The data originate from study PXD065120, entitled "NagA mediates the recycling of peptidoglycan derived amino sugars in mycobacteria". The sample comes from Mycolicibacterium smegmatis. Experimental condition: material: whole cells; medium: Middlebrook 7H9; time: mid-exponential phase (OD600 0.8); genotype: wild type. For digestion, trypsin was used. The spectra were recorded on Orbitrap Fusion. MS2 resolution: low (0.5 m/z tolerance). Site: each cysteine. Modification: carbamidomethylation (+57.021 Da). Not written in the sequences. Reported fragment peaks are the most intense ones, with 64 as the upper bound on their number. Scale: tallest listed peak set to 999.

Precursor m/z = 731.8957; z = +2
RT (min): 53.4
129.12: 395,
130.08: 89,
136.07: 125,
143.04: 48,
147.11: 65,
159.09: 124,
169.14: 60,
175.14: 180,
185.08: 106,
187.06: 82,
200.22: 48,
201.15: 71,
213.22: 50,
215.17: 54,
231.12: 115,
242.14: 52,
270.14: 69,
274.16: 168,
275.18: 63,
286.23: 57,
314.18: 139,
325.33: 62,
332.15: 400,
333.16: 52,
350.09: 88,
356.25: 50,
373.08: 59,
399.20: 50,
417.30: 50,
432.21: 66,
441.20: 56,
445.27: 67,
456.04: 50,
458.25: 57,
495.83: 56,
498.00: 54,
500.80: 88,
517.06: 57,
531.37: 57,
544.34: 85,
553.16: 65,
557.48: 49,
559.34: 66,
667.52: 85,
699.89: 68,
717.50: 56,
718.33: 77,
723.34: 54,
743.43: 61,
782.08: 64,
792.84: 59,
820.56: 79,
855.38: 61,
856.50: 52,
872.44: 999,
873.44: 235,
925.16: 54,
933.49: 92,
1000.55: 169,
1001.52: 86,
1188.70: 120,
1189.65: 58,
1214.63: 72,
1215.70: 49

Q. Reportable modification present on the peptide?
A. The answer is no.

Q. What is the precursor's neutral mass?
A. With 1.00728 as the proton mass, (m/z − 1.00728) × 2 = 1461.777 Da.

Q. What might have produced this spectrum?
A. {"FTTIKPGPYPWR": "very strong"}

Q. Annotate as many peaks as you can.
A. y1 175.14, y3 458.25, y5 718.33, y7 872.44, y8 1000.55, y8++ 500.80, y9++ 557.48, y10 1214.63, b3 350.09, y3-NH3 441.20, y7-NH3 855.38, b2-H2O 231.12, b3-H2O 332.15, b4-H2O 445.27, a7 717.50, imm. Y 136.07, imm. W 159.09, y7 13C 873.44, y8 13C 1001.52, y10 13C 1215.70

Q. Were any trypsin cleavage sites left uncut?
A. Count: 0.

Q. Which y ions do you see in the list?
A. y1, y3, y5, y7, y8, y9 and y10.

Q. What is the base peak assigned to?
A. You are looking at y7 at m/z 872.44, which corresponds to the last 7 residues (PGPYPWR), charge 1+.

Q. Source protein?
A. Protocatechuate 3,4-dioxygenase, beta subunit (pcaH, A0QVK0), residues 150 to 161.